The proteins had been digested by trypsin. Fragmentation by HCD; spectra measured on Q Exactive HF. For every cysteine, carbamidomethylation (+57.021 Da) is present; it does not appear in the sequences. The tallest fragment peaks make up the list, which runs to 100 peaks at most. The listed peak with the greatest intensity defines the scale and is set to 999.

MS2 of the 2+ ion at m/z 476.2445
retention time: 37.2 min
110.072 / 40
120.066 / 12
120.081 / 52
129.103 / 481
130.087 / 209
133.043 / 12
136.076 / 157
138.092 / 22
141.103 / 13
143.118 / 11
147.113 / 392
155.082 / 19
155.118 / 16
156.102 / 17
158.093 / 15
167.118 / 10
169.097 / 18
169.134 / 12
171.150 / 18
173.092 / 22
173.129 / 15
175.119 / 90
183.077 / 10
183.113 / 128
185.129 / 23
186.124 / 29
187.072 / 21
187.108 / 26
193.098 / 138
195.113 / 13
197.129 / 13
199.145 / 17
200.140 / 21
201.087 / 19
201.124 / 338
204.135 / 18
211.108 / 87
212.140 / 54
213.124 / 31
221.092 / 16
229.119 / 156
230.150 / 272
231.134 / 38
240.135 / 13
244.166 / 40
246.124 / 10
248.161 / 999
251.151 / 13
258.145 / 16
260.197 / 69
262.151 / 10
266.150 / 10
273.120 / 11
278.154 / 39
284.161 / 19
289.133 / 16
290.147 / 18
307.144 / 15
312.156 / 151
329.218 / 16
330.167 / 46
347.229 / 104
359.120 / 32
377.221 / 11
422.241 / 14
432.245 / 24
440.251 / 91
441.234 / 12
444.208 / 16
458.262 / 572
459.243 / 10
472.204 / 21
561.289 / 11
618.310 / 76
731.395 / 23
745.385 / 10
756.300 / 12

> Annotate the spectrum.
y1 +K	147.113
y2 +I	260.197
y4 +GD	432.245
y5 +E	561.289
y6 +G	618.310
y7 +I	731.395
b2 +GY	221.092
y1-H2O	129.103
y1-NH3	130.087
a2	193.098
imm. Y	136.076

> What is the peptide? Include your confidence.
1. GYIGEGDIK (99%)

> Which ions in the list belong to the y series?
y1, y2, y4, y5, y6 and y7.

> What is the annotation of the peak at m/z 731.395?
m/z 731.395 is y7: the last 7 residues (IGEGDIK), charge 1+.

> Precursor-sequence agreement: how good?
Calculation gives m/z 476.2427, hence an error of +3.7 ppm.